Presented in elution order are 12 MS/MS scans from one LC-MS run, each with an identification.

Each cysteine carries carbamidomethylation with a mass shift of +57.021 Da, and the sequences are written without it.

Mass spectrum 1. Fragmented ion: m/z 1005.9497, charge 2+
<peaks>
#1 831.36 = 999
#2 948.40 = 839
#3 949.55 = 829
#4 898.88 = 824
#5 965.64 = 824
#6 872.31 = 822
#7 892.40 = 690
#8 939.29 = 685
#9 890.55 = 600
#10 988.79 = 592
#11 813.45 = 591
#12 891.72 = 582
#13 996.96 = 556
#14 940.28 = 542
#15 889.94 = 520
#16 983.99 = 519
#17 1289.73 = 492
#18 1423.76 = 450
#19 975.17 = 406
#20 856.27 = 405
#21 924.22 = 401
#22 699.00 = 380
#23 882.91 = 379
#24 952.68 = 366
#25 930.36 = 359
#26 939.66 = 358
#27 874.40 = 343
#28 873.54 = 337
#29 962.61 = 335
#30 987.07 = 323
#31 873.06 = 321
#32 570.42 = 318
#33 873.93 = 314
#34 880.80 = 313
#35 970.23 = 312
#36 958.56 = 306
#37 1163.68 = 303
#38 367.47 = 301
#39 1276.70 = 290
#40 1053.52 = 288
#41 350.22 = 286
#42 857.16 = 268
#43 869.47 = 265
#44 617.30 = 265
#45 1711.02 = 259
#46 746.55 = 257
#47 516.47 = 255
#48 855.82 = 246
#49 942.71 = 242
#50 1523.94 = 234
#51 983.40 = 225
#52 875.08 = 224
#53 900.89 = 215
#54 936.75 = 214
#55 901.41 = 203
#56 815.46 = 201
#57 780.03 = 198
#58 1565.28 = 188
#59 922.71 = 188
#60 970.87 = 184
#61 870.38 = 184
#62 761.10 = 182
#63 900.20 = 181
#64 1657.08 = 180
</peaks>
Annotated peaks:
965.64  y9
1423.76  y13
855.82  y16++ +GND
898.88  y17++ +S
831.36  b8
1289.73  b13
761.10  y14-H2O++
570.42  b6-H2O
813.45  b8-H2O
942.71  b9-NH3
996.96  p-H2O++
Candidate: TLSGNDKDQSGGEEETTSR
Confidence: 0.90
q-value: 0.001
Residues the ladder does not order: T1-L2, G4-D6, K7-D8, Q9-S10, G11-E13, E14-R19

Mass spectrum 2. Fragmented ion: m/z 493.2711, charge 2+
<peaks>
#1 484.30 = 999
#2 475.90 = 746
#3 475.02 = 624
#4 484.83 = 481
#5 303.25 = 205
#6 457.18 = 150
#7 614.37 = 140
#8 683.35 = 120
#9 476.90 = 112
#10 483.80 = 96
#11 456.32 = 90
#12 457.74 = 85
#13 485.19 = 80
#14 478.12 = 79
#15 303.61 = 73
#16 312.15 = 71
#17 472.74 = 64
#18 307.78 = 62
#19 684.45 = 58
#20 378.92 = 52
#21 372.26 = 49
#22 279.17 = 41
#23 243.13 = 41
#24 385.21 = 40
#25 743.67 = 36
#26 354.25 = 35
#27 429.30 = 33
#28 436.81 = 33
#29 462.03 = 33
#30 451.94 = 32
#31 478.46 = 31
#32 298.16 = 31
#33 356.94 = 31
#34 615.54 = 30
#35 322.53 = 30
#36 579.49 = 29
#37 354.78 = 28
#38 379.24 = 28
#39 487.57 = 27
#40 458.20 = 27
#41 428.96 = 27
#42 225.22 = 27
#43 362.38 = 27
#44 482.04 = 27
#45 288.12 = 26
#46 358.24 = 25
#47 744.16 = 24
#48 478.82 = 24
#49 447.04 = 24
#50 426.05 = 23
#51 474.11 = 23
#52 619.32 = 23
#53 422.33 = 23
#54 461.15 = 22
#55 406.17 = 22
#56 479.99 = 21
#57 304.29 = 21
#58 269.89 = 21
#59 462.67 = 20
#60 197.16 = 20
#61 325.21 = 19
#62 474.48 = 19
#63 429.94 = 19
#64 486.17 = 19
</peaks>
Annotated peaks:
303.25  y2 +KR
614.37  y5 +PVD
243.13  b2 +EL
683.35  b6
225.22  b2-H2O
354.25  b3-H2O
484.30  p-H2O++
615.54  y5 isotope
684.45  b6 isotope
Candidate: ELEPVDKR
Confidence: 0.95
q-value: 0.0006
Residues the ladder does not order: E1-L2, P4-D6, K7-R8

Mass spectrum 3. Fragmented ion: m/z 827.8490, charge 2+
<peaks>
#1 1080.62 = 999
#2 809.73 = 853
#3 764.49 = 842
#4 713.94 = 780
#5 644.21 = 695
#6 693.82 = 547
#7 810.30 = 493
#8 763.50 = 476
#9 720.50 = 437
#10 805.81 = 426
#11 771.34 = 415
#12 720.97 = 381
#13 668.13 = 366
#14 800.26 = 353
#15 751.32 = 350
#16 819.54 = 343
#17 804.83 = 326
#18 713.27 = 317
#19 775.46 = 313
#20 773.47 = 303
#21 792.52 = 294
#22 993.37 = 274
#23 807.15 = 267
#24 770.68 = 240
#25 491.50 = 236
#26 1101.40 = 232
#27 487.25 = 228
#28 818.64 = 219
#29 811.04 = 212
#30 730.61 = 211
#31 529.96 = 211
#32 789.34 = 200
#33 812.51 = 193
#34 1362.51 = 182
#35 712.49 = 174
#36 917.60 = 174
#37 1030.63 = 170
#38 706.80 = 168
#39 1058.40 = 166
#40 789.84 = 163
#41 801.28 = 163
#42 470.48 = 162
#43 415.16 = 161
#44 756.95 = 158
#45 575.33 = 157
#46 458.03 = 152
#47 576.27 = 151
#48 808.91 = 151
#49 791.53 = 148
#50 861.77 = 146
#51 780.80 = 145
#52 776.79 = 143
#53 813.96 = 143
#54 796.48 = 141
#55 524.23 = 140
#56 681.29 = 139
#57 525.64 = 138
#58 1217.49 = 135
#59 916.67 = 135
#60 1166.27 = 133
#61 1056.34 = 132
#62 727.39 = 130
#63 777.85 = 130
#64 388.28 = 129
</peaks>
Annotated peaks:
491.50  y4
764.49  y6 +CI
993.37  y8 +DN
1080.62  y9 +S
712.49  y12++ +DEV
575.33  b6
Candidate: GSSDEVSDNCINTEK
Confidence: 0.90
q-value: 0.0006
Residues the ladder does not order: G1-S3, D4-V6, D8-N9, C10-I11, N12-K15

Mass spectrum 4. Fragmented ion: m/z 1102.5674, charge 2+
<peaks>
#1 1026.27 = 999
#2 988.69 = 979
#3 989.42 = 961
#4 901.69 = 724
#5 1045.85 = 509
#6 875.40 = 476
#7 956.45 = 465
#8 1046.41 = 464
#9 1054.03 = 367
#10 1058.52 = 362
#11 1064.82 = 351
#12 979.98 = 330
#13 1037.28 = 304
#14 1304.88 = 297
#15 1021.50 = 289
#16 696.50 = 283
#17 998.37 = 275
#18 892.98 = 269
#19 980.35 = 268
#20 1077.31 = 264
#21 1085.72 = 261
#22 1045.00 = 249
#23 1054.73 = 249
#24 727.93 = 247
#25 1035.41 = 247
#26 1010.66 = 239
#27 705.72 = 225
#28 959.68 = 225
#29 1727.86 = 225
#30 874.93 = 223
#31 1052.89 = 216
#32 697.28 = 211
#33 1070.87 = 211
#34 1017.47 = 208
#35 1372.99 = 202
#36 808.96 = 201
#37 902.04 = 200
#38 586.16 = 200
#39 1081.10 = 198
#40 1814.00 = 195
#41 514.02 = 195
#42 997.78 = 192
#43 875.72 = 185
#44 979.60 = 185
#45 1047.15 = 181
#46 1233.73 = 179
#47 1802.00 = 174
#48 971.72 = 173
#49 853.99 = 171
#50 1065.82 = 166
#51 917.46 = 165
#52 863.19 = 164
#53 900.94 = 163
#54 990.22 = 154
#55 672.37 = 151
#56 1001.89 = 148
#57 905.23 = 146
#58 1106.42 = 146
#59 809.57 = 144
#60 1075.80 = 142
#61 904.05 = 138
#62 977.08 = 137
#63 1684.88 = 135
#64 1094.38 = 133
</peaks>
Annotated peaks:
1233.73  y11
1304.88  y12 +A
808.96  y15++ +PSQ
900.94  y17++ +PS
979.98  y19++ +SA
1814.00  b19
956.45  b20++ +P
1094.38  p-NH3++
Candidate: SASSAPSPSQAKPSSEKVSPFK
Confidence: 0.90
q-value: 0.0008
Residues the ladder does not order: S1-S3, S4-A5, P6-S7, P8-Q10, K12-S19, F21-K22

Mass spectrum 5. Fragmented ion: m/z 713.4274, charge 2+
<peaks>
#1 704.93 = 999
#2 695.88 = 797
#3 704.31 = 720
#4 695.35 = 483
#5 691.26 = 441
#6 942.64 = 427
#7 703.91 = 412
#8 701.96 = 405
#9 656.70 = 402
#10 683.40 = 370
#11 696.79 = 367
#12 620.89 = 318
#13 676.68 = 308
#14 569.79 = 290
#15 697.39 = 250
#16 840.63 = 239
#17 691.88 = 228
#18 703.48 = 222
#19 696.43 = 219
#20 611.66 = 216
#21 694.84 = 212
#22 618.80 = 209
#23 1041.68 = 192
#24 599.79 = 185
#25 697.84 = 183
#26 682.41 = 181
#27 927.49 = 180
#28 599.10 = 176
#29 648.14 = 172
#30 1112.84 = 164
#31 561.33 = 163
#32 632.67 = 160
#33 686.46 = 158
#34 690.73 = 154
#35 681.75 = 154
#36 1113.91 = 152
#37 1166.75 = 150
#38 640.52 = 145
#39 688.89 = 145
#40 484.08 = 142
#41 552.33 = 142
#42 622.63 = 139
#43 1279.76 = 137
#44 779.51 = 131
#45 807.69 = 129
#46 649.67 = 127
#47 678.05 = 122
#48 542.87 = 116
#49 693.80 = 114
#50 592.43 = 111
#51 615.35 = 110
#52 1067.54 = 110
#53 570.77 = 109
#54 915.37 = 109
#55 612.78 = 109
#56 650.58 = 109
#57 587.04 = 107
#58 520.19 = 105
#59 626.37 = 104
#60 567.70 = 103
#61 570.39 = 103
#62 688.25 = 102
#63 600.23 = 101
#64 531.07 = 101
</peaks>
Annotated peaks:
942.64  y8
1041.68  y9 +V
1112.84  y10 +A
620.89  y11++ +Q
678.05  y12++ +N
484.08  b5
1067.54  b10
1166.75  b11 +V
1279.76  b12 +L
695.35  b7-H2O
704.31  p-H2O++
Candidate: ANQAVNDKLLVLK
Confidence: 0.99
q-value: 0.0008
Residues the ladder does not order: N6-L10

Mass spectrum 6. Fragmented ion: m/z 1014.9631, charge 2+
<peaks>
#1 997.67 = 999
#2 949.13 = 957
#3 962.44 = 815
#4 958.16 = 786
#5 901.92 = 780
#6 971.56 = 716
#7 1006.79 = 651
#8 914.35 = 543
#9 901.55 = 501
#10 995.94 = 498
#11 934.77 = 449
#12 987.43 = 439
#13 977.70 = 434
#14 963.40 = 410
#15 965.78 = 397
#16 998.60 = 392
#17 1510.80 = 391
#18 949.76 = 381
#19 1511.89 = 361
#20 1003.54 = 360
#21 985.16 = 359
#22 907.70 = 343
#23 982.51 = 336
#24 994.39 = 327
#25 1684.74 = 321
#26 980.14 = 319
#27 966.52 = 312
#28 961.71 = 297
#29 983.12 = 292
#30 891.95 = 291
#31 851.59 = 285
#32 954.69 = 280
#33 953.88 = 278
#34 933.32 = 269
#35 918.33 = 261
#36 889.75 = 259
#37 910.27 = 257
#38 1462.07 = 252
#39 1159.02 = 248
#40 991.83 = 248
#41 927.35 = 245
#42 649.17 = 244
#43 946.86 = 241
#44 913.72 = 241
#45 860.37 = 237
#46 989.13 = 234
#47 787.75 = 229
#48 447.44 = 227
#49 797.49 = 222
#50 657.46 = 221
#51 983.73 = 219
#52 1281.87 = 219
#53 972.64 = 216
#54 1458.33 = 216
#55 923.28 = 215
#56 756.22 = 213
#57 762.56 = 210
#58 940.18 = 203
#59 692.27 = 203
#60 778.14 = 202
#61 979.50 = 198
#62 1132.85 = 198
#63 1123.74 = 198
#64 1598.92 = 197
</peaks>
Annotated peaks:
971.56  y17++
649.17  b5
778.14  b6 +E
1510.80  b12
1684.74  b14 +SS
860.37  y9-NH3
1006.79  p-NH3++
1511.89  b12 isotope
Candidate: SREEFEKFVQDDSSPASA
Confidence: 0.90
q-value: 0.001
Residues the ladder does not order: R2-F5, K7-D12, P15-A18

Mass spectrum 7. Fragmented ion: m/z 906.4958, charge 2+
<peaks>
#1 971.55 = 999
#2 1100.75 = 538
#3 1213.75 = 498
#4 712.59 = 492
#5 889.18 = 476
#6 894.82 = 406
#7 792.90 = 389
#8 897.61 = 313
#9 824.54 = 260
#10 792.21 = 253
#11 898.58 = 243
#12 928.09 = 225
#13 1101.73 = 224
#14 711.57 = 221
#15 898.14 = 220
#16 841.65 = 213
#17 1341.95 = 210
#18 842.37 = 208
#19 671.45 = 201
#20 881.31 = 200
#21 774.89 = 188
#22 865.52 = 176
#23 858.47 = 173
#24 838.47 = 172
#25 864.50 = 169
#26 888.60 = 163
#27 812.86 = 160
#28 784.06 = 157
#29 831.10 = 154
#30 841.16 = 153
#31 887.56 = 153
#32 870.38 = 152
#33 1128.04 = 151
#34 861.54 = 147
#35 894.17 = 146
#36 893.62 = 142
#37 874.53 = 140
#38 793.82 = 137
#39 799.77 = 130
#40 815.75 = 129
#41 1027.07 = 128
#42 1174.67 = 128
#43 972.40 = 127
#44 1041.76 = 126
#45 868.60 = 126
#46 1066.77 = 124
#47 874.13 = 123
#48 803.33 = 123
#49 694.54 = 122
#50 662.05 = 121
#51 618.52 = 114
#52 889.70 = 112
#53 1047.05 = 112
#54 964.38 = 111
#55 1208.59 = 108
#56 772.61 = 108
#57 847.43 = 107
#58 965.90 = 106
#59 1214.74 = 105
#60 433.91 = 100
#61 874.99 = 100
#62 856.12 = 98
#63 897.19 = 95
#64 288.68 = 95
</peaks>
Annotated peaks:
618.52  y5
874.53  y7 +QQ
971.55  y8 +P
1100.75  y9 +E
1213.75  y10 +L
1341.95  y11 +K
792.90  y14++ +GSV
712.59  b7
841.65  b8 +E
1066.77  b10 +PQ
694.54  b7-H2O
824.54  b8-NH3
897.61  p-H2O++
972.40  y8 isotope
1101.73  y9 isotope
1214.74  y10 isotope
Candidate: NLGSVKLEPQQIQAMR
Confidence: 0.99
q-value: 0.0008
Residues the ladder does not order: N1-L2, G3-V5, I12-R16

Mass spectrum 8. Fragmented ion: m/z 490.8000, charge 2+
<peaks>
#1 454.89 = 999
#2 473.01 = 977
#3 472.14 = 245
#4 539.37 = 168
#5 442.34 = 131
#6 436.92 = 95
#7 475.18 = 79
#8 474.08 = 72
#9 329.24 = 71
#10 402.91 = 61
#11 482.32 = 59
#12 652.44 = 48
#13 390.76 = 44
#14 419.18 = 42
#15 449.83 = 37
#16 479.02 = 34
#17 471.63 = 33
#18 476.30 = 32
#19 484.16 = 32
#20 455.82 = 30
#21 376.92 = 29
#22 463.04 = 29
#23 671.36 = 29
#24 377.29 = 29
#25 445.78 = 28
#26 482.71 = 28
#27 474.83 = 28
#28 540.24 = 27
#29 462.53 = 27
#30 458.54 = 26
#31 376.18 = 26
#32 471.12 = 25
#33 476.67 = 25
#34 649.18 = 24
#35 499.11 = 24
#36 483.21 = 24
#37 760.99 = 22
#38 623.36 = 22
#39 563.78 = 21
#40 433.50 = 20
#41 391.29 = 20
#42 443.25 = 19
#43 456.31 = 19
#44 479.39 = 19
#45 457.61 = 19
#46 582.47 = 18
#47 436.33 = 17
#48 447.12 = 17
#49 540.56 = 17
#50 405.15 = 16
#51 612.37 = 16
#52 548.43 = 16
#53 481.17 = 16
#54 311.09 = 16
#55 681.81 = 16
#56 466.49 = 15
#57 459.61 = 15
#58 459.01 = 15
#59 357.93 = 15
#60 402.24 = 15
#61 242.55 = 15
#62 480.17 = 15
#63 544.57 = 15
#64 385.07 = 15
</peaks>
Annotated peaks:
442.34  y4 or b4
539.37  y5 or b5
Candidate: SLQIPLPGR
Confidence: 0.90
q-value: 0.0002
Residues the ladder does not order: S1-R9

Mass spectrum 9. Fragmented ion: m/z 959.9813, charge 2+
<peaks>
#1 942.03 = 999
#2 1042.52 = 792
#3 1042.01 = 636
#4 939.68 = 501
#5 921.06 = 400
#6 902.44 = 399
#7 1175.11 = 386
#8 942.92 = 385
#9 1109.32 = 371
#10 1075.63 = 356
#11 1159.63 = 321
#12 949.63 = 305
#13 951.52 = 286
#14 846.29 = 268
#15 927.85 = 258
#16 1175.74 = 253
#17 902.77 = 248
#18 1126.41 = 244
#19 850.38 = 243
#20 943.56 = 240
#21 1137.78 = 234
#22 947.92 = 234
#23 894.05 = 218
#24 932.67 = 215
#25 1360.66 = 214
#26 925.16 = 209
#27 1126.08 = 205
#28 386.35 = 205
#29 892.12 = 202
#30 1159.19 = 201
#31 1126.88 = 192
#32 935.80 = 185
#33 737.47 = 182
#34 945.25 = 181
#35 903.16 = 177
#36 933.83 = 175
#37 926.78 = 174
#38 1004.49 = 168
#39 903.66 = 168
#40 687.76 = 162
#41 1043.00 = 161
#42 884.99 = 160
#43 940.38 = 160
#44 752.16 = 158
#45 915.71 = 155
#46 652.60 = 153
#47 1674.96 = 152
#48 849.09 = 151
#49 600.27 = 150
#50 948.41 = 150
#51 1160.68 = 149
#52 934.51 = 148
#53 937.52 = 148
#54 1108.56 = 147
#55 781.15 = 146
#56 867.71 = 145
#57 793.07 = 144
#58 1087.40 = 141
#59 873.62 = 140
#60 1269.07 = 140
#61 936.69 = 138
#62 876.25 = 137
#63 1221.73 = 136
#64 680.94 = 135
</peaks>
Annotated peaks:
915.71  y8
902.44  y16++
600.27  b6
1004.49  b9 +FQE
1360.66  b12 +LDQ
680.94  b12++
737.47  b13++ or y13-H2O++
Candidate: DVGRGDFQELDQIEAVK
Confidence: 0.90
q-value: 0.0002
Residues the ladder does not order: V2-D6, F7-E9, L10-Q12, I13-K17

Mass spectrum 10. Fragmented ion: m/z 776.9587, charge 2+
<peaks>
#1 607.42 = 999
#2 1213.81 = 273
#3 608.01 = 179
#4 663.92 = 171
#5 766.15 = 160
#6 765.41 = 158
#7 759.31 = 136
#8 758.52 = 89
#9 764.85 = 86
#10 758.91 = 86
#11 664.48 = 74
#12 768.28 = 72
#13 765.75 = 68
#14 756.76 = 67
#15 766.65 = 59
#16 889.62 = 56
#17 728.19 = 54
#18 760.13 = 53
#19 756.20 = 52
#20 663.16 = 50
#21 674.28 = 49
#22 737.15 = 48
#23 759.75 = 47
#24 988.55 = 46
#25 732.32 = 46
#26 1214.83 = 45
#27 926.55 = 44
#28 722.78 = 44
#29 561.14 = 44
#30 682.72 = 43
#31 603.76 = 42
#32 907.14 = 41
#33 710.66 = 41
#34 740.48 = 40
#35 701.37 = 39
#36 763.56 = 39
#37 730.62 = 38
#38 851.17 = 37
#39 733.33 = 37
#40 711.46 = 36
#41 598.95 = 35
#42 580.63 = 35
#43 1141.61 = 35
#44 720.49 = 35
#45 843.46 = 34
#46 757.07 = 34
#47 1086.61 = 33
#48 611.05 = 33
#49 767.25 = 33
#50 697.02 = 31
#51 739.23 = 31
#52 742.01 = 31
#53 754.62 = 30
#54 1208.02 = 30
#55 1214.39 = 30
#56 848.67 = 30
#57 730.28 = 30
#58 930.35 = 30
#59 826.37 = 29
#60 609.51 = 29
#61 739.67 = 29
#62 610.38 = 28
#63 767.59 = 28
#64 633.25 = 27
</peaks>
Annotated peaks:
889.62  y9
988.55  y10 +V
1213.81  y12 +PQ
607.42  y12++
663.92  y13++ +I
664.48  b6
Candidate: LLIPQVSQLGSAAQK
Confidence: 0.99
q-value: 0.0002
Residues the ladder does not order: P4-Q5, S7-K15

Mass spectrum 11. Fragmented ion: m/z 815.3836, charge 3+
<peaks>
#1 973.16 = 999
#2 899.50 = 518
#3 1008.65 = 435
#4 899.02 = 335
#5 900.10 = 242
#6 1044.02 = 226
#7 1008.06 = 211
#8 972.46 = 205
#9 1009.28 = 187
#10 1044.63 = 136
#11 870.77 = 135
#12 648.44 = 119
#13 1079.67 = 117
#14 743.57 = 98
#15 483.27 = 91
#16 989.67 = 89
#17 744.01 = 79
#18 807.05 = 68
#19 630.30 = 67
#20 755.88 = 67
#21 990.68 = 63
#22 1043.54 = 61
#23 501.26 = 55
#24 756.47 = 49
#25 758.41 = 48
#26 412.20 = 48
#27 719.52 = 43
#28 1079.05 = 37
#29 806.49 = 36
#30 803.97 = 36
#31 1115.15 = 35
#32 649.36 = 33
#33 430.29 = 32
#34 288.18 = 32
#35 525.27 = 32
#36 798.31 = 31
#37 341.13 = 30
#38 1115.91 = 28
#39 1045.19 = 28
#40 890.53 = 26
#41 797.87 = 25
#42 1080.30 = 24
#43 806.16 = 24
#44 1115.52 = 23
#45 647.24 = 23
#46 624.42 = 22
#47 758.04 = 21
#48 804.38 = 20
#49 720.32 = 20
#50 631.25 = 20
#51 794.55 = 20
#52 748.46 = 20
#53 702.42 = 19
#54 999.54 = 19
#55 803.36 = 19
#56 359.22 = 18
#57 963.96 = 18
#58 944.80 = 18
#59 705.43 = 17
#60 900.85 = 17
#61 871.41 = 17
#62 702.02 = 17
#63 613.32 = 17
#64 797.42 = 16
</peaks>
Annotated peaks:
755.88  y12++
870.77  y14++ +ND
899.02  y15++ +G
972.46  y16++ +F
1008.06  y17++ +A
1043.54  y18++ +A
1079.05  y19++ +A
288.18  b3 +SEA
430.29  b5 +AA
501.26  b6 +A
648.44  b7 +F
341.13  b4-H2O
412.20  b5-H2O
483.27  b6-H2O
630.30  b7-H2O
743.57  y20+++ or y6-NH3
631.25  b7-H2O isotope
649.36  b7 isotope
Candidate: SEAAAAFGNDGCYLEKFVQNPR
Confidence: 0.90
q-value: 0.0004
Residues the ladder does not order: S1-A3, N9-D10, G11-R22

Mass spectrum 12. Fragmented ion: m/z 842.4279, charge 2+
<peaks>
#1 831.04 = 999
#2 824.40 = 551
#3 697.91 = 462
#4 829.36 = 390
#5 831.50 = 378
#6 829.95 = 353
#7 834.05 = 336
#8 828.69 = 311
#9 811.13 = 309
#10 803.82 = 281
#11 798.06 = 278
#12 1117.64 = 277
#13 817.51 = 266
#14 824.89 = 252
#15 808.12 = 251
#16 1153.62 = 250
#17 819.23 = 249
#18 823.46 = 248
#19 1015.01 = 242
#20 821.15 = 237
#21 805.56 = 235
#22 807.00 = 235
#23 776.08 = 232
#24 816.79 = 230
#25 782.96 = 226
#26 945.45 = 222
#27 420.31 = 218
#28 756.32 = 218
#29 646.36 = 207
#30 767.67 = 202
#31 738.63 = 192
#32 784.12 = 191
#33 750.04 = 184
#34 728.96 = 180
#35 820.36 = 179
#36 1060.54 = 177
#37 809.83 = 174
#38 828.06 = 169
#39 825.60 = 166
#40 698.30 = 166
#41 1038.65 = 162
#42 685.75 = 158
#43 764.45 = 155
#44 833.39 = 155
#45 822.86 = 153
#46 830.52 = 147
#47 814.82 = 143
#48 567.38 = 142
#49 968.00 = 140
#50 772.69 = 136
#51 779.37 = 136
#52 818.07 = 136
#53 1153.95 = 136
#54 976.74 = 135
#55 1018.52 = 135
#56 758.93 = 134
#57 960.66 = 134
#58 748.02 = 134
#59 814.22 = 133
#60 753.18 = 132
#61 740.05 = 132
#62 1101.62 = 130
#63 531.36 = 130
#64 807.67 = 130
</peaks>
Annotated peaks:
420.31  y3 +WSK
567.38  y4 +F
1038.65  y9
1153.62  y10 +D
697.91  y12++ +KL
531.36  b4
646.36  b5 +D
1117.64  b10
833.39  p-H2O++
Candidate: CEKLDSSILAFWSK
Confidence: 0.90
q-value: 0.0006
Residues the ladder does not order: C1-E2, K3-L4, S6-A10, W12-K14

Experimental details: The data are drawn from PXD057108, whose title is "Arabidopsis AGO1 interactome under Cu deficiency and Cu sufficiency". Sample organism: Arabidopsis thaliana. Seedlings grown 12 days on Cu-sufficient or Cu-deficient plates; TST-AGO1 complexes purified on Strep-Tactin XT; short SDS-PAGE, in-gel trypsin digestion, C18 desalting; nanoLC C18 60 min gradient, Orbitrap Fusion positive DDA Top50 with CID ion-trap MS/MS. Experimental condition: strain: Col-0; material: seedlings; time: 12 days growth; extract: Strep-Tactin affinity purification of TST-AGO1 complexes. Enzyme: trypsin. The instrument was Orbitrap Fusion, and the fragmentation method was CID. Low-resolution MS/MS; allow 0.5 m/z on fragment masses.